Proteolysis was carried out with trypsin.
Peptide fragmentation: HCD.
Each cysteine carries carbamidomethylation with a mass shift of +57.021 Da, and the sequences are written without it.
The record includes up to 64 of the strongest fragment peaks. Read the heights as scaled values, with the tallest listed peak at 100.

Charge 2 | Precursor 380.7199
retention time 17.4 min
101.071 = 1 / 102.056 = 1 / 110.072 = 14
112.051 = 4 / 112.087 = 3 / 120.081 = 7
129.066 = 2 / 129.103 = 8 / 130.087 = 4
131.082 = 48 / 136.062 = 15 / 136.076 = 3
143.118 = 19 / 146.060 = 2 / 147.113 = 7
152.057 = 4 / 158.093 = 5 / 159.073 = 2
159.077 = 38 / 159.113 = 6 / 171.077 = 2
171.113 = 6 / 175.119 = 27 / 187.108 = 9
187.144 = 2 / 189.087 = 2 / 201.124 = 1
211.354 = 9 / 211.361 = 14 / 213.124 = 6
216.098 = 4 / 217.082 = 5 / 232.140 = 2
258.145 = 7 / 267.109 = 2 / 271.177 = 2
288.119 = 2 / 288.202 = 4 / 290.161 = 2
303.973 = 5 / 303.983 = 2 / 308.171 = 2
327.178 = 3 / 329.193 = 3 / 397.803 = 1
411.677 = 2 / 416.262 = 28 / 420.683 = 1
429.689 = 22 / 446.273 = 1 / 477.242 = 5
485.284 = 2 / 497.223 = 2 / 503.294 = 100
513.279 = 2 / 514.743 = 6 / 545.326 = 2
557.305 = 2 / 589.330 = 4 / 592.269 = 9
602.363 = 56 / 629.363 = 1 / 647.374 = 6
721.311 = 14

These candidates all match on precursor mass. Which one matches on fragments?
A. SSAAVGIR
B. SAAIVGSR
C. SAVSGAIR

SAVSGAIR, option C. Series b and y, matched ions: 2 for A, 3 for B and 7 for C.

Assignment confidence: 95%
Fragment assignments: y1 +R (175.12); y2 +I (288.20); y4 +GA (416.26); y5 +S (503.29); y6 +V (602.36); b2 +SA (159.08); b3 +V (258.15); y1-NH3 (158.09); y2-NH3 (271.18); y5-H2O (485.28); a2 (131.08); internal GA-CO (101.07); internal GA (129.07); internal AV-CO (143.12); internal VS-CO (159.11); internal AV (171.11); internal VS (187.11); internal SGA (216.10); Imm-R-NH3 (112.09)